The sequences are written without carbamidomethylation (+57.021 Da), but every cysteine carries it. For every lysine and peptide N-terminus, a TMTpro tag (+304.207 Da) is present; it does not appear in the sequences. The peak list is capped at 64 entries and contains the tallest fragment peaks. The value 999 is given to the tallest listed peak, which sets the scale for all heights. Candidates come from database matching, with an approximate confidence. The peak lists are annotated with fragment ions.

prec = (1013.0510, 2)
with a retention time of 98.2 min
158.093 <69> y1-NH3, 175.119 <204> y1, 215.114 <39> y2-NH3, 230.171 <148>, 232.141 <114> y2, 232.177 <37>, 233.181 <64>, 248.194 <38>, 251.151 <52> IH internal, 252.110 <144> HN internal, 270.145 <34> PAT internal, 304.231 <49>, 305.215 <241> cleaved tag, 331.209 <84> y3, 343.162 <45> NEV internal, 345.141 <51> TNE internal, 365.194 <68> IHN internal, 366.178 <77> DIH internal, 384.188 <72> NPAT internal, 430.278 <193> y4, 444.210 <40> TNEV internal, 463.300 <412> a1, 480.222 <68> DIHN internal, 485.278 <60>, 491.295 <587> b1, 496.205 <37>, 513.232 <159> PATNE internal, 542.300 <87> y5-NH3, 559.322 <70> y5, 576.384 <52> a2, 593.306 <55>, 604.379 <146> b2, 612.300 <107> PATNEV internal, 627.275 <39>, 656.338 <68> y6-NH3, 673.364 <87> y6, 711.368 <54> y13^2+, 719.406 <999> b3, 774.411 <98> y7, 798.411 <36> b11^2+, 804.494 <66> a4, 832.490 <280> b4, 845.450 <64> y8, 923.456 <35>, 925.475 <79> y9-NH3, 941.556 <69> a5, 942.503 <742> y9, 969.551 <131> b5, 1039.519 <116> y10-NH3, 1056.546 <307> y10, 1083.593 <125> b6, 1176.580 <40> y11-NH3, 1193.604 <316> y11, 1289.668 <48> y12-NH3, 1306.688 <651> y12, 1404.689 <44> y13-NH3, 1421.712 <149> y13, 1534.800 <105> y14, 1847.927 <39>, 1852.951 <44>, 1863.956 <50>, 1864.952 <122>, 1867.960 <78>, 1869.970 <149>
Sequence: WIDIHNPATNEVVGR
Estimated probability: 99%
Other possibilities: nothing close
PTMs: only the fixed ones | Intensity explained: 88% | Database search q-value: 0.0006 | Measured neutral mass: 2024.087 Da

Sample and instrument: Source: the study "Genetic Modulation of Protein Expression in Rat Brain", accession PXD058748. The origin of the sample is Rattus norvegicus. Sample details: material: whole brain. The proteins underwent trypsin digestion. Acquired on Orbitrap Fusion with HCD.